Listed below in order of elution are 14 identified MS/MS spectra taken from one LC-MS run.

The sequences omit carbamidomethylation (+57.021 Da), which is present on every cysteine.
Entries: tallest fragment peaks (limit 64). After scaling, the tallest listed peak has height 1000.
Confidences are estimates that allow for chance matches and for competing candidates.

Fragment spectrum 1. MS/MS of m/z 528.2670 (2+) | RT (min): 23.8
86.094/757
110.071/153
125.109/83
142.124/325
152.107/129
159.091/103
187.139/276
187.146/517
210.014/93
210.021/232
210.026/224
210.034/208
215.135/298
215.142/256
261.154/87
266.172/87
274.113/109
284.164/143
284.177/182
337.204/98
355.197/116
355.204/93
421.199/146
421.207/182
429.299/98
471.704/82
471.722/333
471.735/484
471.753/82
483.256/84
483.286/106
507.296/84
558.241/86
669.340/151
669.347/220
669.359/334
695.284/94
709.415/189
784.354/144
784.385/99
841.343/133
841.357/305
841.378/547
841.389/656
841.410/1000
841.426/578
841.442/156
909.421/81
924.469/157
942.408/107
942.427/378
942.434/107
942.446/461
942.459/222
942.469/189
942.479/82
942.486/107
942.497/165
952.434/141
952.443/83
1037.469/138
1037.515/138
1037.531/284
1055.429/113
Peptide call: LTGDWQAHK
Estimated probability: 0.99
Monoisotopic mass: 1054.5196 Da | Mass error: -0.1 ppm | Protein: Small ribosomal subunit protein bS16 (rpsP, A0A927BL75)
Fragment matches: 86.09 [L/I immonium]; 110.07 [H immonium]; 159.09 [W immonium]; 187.15 [a2]; 215.14 [b2]; 284.18 [y2]; 355.20 [y3]; 421.20 [y7^2+]; 471.72 [y8^2+]; 669.35 [y5]; 784.39 [y6]; 841.39 [y7]; 909.42 [b8]; 942.45 [y8]

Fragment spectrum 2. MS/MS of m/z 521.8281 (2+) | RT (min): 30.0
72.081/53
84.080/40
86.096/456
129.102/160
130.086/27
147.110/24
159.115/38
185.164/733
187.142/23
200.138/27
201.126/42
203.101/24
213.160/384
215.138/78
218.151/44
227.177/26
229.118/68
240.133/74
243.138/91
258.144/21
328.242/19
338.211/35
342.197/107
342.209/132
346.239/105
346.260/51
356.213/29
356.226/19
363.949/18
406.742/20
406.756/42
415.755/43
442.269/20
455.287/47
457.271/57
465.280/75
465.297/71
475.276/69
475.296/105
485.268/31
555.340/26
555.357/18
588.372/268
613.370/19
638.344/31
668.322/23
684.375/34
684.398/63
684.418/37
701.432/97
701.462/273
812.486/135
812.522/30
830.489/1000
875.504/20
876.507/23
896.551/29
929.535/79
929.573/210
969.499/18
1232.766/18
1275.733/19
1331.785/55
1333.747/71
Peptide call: IVEILEKAK
Estimated probability: 0.99
Monoisotopic mass: 1041.6434 Da | Mass error: -1.7 ppm | Protein: Small ribosomal subunit protein uS17 (rpsQ, A0A927BJX0)
Fragment matches: 72.08 [V immonium]; 84.08 [K-NH3 immonium]; 86.10 [L/I immonium]; 129.10 [y1-H2O]; 130.09 [y1-NH3]; 147.11 [y1]; 185.16 [a2]; 200.14 [y2-H2O]; 201.13 [y2-NH3]; 213.16 [b2]; 218.15 [y2]; 227.18 [internal IL]; 229.12 [internal VE]; 240.13 [internal EK-H2O]; 258.14 [internal EK]; 342.20 [b3]; 346.24 [y3]; 406.74 [y7-H2O^2+]; 415.76 [y7^2+]; 442.27 [internal LEKA]; 455.29 [b4]; 457.27 [y4-H2O]; 465.28 [y8^2+]; 475.30 [y4]; 588.37 [y5]; 684.42 [y6-NH3]; 701.46 [y6]; 812.49 [y7-H2O]; 830.49 [y7]; 896.55 [b8]; 929.57 [y8]

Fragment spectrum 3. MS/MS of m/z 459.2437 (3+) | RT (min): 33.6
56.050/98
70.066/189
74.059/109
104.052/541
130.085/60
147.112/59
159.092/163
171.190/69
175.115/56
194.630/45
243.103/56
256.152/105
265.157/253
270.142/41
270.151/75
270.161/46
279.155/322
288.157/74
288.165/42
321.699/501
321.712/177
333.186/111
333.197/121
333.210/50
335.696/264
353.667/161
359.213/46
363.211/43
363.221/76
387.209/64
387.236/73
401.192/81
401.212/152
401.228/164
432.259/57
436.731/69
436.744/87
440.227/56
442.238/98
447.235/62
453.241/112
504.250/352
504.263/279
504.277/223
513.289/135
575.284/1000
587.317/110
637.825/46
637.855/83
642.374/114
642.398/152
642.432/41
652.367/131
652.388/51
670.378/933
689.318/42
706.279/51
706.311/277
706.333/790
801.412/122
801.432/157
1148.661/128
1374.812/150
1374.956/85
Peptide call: TTRTPLMAGNWK
Estimated probability: 0.99
Monoisotopic mass: 1374.7078 Da | Mass error: +1.1 ppm | Protein: Triosephosphate isomerase (tpiA, A0ABM9H2H5)
Fragment matches: 70.07 [P immonium]; 74.06 [y1^2+]; 104.05 [M immonium]; 130.09 [y1-NH3]; 147.11 [y1]; 159.09 [W immonium]; 270.15 [b5-H2O^2+]; 279.16 [b5^2+]; 333.20 [y2]; 335.70 [b6^2+]; 353.67 [y6^2+]; 401.21 [b7^2+]; 436.73 [b8^2+]; 442.24 [b4-H2O]; 447.24 [y3]; 453.24 [prec-H2O^3+]; 504.26 [y4]; 575.28 [y5]; 587.32 [y10^2+]; 637.83 [y11^2+]; 652.39 [b6-H2O]; 670.38 [b6]; 689.32 [y6-NH3]; 706.33 [y6]; 801.43 [b7]

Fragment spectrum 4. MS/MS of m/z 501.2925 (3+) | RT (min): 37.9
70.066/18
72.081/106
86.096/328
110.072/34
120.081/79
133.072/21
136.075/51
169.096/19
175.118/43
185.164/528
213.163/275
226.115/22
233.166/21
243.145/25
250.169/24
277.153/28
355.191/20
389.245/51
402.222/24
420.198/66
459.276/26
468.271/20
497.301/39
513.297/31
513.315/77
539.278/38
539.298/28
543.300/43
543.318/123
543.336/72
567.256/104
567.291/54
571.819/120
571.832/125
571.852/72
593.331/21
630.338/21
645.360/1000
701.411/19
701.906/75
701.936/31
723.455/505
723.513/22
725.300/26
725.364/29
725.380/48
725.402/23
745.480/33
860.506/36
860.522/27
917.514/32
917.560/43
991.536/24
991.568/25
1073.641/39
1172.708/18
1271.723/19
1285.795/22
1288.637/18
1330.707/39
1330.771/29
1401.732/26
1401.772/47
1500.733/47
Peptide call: VIFGPAGHPLPQLR
Estimated probability: 0.99
Monoisotopic mass: 1500.8565 Da | Mass error: -0.6 ppm
Fragment matches: 70.07 [P immonium]; 72.08 [V immonium]; 86.10 [L/I immonium]; 110.07 [H immonium]; 120.08 [F immonium]; 169.10 [internal PA]; 175.12 [y1]; 185.16 [a2]; 213.16 [b2]; 459.28 [y8^2+]; 468.27 [y13^3+]; 513.32 [y4]; 543.32 [y10^2+]; 571.82 [y11^2+]; 645.36 [y12^2+]; 701.91 [y13^2+]; 723.46 [y6]; 860.51 [y7]; 917.51 [y8]

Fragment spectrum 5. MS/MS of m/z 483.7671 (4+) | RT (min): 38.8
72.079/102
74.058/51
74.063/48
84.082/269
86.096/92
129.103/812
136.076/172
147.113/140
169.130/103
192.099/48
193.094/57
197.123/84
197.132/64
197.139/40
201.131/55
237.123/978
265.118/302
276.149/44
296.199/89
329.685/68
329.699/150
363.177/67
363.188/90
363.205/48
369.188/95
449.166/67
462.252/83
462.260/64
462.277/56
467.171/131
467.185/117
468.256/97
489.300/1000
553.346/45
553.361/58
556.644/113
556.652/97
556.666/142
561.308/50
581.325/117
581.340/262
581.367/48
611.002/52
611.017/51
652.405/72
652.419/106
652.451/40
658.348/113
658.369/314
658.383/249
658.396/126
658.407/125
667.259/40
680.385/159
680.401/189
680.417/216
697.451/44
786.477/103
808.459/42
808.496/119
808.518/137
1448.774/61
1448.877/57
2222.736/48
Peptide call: TYSDPRDVLVKPVVSEK
Estimated probability: 0.99
Monoisotopic mass: 1931.0364 Da | Mass error: +1.5 ppm | Protein: Large ribosomal subunit protein uL23 (rplW, A0A2U8NMS3)
Fragment matches: 72.08 [V immonium]; 84.08 [K-NH3 immonium]; 86.10 [L/I immonium]; 129.10 [y1-H2O]; 136.08 [Y immonium]; 147.11 [y1]; 237.12 [a2]; 265.12 [b2]; 296.20 [internal PVV]; 363.19 [y3]; 369.19 [internal DPR]; 449.17 [b4-H2O]; 462.25 [y4]; 467.17 [b4]; 468.26 [internal PRDV]; 489.30 [y13^3+]; 556.65 [y15^3+]; 581.34 [internal PRDVL]; 611.00 [y16^3+]; 658.38 [y6]; 786.48 [y7]

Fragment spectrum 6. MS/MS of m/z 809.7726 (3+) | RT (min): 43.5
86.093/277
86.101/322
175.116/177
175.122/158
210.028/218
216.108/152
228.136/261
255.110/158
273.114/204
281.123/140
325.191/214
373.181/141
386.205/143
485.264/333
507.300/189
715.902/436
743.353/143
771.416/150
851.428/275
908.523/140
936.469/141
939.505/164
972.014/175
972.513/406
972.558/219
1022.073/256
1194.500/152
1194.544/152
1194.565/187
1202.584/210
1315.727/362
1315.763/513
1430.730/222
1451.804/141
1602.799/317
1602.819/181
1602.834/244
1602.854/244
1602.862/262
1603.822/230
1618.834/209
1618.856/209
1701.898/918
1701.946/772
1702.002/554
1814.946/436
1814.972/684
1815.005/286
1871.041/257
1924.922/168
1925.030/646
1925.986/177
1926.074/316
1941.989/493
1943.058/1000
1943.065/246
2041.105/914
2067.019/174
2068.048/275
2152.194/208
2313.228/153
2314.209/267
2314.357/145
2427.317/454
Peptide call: IGSQVQIVGDDLFVTNPERLAR
Estimated probability: 0.90
Monoisotopic mass: 2426.2918 Da | Mass error: +1.7 ppm | Protein: Enolase (eno, A0ABN8VAG6)
Fragment matches: 175.12 [y1]; 386.21 [b4]; 485.26 [b5]; 715.90 [y12^2+]; 939.51 [y8-NH3]; 972.01 [y17^2+]; 1315.76 [y11]; 1602.82 [y14]; 1701.90 [y15]; 1814.97 [y16]; 1925.03 [y17-H2O]; 1925.99 [y17-NH3]; 1943.06 [y17]; 2314.21 [y21]

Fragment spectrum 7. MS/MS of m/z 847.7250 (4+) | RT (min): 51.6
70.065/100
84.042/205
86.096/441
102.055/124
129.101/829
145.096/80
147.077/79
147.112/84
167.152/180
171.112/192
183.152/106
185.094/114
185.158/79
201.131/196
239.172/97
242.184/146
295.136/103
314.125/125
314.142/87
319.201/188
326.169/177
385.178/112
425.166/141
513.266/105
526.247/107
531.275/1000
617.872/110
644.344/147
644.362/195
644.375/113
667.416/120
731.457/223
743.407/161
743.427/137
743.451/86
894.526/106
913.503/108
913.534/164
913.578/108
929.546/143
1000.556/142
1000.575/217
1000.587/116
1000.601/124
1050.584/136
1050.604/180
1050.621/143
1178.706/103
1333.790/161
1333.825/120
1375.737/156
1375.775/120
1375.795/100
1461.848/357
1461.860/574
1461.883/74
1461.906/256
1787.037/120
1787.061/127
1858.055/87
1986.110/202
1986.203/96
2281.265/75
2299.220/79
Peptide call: VAIKPLEDRIVVQPLDAEQTTASGLVIPDTAK
Estimated probability: 0.90
Monoisotopic mass: 3386.8661 Da | Mass error: +1.4 ppm | Protein: Co-chaperonin GroES (groES, A0A2U8NMM5)
Fragment matches: 70.07 [P immonium]; 86.10 [L/I immonium]; 102.06 [E immonium]; 129.10 [y1-H2O]; 147.11 [y1]; 171.11 [b2]; 319.20 [y3]; 326.17 [internal PLD]; 513.27 [y5-H2O]; 526.25 [internal PLDAE]; 531.28 [y5]; 617.87 [b11^2+]; 644.36 [y6]; 667.42 [b12^2+]; 731.46 [b13^2+]; 743.43 [y7]; 913.53 [y9]; 929.55 [b17^2+]; 1000.58 [y10]; 1333.83 [b12]; 1461.88 [b13]; 1787.04 [b16]; 1858.06 [b17]; 2299.22 [b21-H2O]

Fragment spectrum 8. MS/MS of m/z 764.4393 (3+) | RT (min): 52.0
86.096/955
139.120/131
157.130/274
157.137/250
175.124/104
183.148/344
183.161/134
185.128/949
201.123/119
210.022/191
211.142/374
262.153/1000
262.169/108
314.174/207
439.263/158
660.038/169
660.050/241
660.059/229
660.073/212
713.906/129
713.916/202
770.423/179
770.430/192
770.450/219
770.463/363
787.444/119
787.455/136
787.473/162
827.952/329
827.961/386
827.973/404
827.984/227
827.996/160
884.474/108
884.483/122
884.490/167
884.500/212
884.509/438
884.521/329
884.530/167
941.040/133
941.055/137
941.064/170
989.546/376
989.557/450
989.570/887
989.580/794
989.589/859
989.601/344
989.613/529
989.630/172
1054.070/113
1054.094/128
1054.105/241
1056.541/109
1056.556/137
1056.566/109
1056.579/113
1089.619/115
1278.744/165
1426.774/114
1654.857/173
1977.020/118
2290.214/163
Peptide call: LAEPLLDITIRPGDALLLDSR
Estimated probability: 0.99
Monoisotopic mass: 2290.2896 Da | Mass error: +2.8 ppm | Protein: AAA ATPase forming ring-shaped complexes (arc, A0ABM9H1I6)
Fragment matches: 86.10 [L/I immonium]; 185.13 [b2]; 262.15 [y2]; 314.17 [b3]; 660.05 [y18^3+]; 713.91 [y13^2+]; 770.45 [y14^2+]; 787.47 [y7]; 827.96 [y15^2+]; 884.48 [y8-H2O]; 884.50 [y16^2+]; 941.04 [y17^2+]; 989.57 [y18^2+]; 1054.09 [y19^2+]; 1056.57 [y10]; 1089.62 [y20^2+]; 1426.77 [y13]

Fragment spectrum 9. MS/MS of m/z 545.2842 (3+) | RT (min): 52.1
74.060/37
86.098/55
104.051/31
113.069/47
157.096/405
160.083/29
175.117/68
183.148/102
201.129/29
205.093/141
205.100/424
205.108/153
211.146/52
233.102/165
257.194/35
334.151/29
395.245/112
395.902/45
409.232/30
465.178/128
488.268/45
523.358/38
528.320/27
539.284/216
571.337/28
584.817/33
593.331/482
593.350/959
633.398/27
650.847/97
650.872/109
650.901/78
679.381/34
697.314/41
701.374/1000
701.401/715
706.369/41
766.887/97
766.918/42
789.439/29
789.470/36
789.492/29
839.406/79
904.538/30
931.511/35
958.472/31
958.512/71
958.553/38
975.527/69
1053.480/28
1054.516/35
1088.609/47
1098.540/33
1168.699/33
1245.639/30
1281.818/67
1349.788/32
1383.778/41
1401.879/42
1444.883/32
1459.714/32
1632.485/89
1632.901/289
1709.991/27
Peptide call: TMTDPIADMLTRLR
Estimated probability: 0.99
Monoisotopic mass: 1632.8327 Da | Mass error: -1.2 ppm | Protein: Small ribosomal subunit protein uS8 (rpsH, A0ABM9GR72)
Fragment matches: 74.06 [a1]; 86.10 [L/I immonium]; 104.05 [M immonium]; 175.12 [y1]; 205.10 [a2]; 395.25 [y6^2+]; 488.27 [y8^2+]; 528.32 [y4-NH3]; 539.28 [prec-H2O^3+]; 584.82 [y10-NH3^2+]; 593.33 [y10^2+]; 650.85 [y11^2+]; 701.37 [y12^2+]; 766.89 [y13^2+]; 789.47 [y6]; 958.51 [y8-NH3]; 975.53 [y8]; 1088.61 [y9]; 1459.71 [b13]

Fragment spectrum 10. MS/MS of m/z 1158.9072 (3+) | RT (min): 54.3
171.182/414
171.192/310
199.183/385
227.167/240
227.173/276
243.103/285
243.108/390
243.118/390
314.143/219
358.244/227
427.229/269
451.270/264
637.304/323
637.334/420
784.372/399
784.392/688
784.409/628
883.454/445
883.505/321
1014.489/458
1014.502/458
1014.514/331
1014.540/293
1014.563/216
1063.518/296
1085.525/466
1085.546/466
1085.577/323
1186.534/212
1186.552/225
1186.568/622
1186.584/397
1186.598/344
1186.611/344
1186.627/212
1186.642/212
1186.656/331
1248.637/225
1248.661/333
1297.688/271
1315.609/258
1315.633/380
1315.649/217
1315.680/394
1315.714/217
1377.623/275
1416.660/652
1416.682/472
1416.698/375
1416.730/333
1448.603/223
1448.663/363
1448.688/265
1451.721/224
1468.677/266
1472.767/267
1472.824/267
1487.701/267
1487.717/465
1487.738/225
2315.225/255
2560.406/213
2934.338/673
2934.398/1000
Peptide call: ILNQAGGAEIARYDLSEDAATETAMVFGELYR
Estimated probability: 0.90
Monoisotopic mass: 3473.6773 Da | Mass error: +6.5 ppm
Fragment matches: 199.18 [a2]; 227.17 [b2]; 314.14 [internal NQA]; 427.23 [internal LNQA]; 451.27 [y3]; 637.33 [y5]; 784.39 [y6]; 784.41 [b15-H2O^2+]; 883.45 [y7]; 1014.50 [y8]; 1085.55 [y9]; 1186.57 [b23-H2O^2+]; 1186.60 [y10]; 1315.63 [y11]; 1416.68 [y12]; 1472.77 [b14]; 1487.72 [y13]

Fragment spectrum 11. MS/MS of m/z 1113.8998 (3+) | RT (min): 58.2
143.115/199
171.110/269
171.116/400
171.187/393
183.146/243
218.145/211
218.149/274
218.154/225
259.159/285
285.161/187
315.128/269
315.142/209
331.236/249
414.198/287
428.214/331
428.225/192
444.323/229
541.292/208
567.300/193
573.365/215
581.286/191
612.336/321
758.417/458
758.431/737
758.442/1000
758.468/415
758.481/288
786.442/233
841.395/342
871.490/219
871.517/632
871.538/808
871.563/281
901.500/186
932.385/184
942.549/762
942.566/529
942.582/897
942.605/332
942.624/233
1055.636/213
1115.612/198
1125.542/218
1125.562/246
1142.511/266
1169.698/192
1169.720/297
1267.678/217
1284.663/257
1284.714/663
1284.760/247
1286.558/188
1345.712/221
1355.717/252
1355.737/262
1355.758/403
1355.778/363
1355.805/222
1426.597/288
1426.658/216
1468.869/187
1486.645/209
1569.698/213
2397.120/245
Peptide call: GLNPLFQSHMWDGSAETLADNLAIGQELLAK
Estimated probability: 0.99
Monoisotopic mass: 3338.6605 Da | Mass error: +5.1 ppm
Fragment matches: 171.11 [b2]; 218.15 [y2]; 285.16 [b3]; 315.13 [internal GQE]; 331.24 [y3]; 414.20 [internal LADN]; 428.21 [internal IGQE]; 444.32 [y4]; 573.37 [y5]; 758.44 [y7]; 871.52 [y8]; 942.57 [y9]; 1055.64 [y10]; 1125.54 [b10]; 1169.70 [y11]; 1267.68 [y12-NH3]; 1284.71 [y12]; 1355.76 [y13]; 1426.66 [b12]

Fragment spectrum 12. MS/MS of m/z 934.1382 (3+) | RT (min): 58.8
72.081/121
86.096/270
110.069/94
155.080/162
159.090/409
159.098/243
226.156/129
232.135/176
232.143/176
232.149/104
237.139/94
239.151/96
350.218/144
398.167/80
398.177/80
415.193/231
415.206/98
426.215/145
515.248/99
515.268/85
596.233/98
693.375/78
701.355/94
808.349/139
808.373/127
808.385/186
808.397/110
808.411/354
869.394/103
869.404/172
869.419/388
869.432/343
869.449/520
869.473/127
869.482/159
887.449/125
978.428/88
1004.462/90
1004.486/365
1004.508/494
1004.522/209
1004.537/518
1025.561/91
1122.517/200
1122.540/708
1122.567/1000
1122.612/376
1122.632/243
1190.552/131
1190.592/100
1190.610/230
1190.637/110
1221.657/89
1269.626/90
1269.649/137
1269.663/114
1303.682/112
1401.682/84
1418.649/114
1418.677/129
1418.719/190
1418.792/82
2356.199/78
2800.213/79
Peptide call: IVHVDEDPVWLDLFPGVPAWAPDGR
Estimated probability: 0.90
Monoisotopic mass: 2799.4021 Da | Mass error: -3.3 ppm | Protein: Peptidase (SGL43_06777, A0ABN8VA73)
Fragment matches: 72.08 [V immonium]; 86.10 [L/I immonium]; 110.07 [H immonium]; 159.09 [W immonium]; 232.14 [y2]; 350.22 [b3]; 426.22 [y4-H2O]; 515.25 [y5]; 808.39 [b7]; 869.43 [y8]; 1004.51 [b9]; 1122.57 [y11]; 1190.59 [b10]; 1269.63 [y12]; 1303.68 [b11]; 1418.68 [b12]

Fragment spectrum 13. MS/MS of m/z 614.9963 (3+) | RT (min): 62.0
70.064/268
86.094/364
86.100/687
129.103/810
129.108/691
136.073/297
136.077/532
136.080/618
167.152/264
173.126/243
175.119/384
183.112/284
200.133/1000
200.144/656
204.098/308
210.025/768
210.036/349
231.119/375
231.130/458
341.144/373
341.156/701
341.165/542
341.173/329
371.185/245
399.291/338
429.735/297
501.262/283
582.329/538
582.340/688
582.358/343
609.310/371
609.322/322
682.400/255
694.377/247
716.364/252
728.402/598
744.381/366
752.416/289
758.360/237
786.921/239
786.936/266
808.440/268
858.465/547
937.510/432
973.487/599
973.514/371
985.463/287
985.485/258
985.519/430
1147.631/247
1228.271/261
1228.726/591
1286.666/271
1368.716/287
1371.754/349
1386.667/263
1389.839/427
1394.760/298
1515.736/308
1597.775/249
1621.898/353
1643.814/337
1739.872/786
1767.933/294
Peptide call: NLKTVGDAADYILKHQG
Estimated probability: 0.99
Monoisotopic mass: 1841.9636 Da | Mass error: +1.9 ppm | Protein: Acyl carrier protein (acpP, A0A2U8NSV4)
Fragment matches: 86.09 [L/I immonium]; 136.08 [Y immonium]; 204.10 [y2]; 341.16 [y3]; 582.34 [y5]; 609.32 [prec-NH3^3+]; 728.40 [b7]; 744.38 [y14^2+]; 808.44 [y15^2+]; 973.51 [y8]; 985.49 [b10]; 1368.72 [y13-H2O]; 1621.90 [b15-H2O]; 1767.93 [b16]

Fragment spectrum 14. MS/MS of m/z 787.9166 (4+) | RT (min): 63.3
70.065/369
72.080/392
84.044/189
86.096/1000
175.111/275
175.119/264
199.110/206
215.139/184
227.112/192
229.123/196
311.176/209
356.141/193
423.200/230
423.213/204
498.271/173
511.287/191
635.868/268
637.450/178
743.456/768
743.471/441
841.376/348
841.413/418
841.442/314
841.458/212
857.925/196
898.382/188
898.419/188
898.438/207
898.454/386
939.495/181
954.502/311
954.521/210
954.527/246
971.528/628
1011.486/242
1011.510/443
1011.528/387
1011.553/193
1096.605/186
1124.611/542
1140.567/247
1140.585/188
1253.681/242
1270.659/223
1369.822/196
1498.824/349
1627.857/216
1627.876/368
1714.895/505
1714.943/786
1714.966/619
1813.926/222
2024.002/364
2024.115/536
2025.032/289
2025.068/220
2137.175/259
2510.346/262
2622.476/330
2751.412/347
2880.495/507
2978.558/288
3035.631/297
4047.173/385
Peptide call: LGPEEITRDIPNVSEEVLADLDERGIIR
Estimated probability: 0.90
Monoisotopic mass: 3147.6412 Da | Mass error: -1.2 ppm | Protein: DNA-directed RNA polymerase subunit beta (rpoB, A0A423V2N4)
Fragment matches: 70.07 [P immonium]; 72.08 [V immonium]; 84.04 [E-H2O immonium]; 86.10 [L/I immonium]; 175.12 [y1]; 635.87 [y11^2+]; 743.46 [y6]; 841.46 [y7-NH3]; 954.50 [b26^3+]; 954.53 [y8-NH3]; 1011.51 [b9]; 1096.61 [a10]; 1124.61 [b10]; 1140.59 [y10-NH3]; 1253.68 [y11-NH3]; 1498.82 [y13]; 1627.86 [y14]; 1714.90 [y15]; 2025.07 [y18]; 2510.35 [y22]; 2978.56 [y26]

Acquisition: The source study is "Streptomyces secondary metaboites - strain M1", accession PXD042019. Species sampled: Streptomyces globisporus. A Streptomyces globisporus isolate (strain M1) from the rhizosphere of a traditional medicinal plant was characterised as a source of antimicrobial secondary metabolites. Its intracellular proteome from mycelium of a three-day broth culture was profiled by a single label-free shotgun proteomics run. Sample details: strain: M1 (rhizosphere isolate); material: mycelium (intracellular proteins); time: 3 days; extract: tryptic/Lys-C peptides of TCA-precipitated protein. Protease for the digest: trypsin. For these measurements the instrument was TripleTOF 5600.